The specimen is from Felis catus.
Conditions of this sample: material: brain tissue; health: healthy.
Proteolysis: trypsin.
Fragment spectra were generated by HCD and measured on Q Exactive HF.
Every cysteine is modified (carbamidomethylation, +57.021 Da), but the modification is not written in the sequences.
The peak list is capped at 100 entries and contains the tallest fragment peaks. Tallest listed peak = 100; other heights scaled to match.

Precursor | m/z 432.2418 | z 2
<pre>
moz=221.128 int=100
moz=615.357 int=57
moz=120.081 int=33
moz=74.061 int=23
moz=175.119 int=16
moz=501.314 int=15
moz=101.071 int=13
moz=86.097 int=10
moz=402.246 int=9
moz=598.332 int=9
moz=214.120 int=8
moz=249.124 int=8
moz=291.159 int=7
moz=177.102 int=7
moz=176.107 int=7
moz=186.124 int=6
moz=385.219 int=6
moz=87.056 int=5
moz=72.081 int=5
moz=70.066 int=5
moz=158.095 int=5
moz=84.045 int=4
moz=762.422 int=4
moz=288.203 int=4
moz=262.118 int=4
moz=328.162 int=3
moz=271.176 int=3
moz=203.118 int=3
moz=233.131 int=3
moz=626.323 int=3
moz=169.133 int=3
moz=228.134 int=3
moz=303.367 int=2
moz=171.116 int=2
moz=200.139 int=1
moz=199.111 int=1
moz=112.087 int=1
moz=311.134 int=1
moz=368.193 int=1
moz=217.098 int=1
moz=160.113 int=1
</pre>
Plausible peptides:
1. TFNVNLR (very high, 99%)
PTMs: none
Chemical formula: C38H62N12O11
Calculated monoisotopic mass: 862.4661 Da
Precursor error: +3.4 ppm
Explained intensity: 84%
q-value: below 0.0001
Identified fragments: a2 221.128 | y5 615.357 | immonium F 120.081 | a1 74.061 | y1 175.119 | y4 501.314 | immonium L/I 86.097 | y3 402.246 | y5-NH3 598.332 | internal-NV 214.120 | b2 249.124 | internal-NV-CO 186.124 | y3-NH3 385.219 | immonium N 87.056 | immonium V 72.081 | y1-NH3 158.095 | y6 762.422 | y2 288.203 | internal-FN 262.118 | internal-NVN 328.162 | y2-NH3 271.176 | internal-NL 228.134 | internal-NL-CO 200.139 | immonium R-NH3 112.087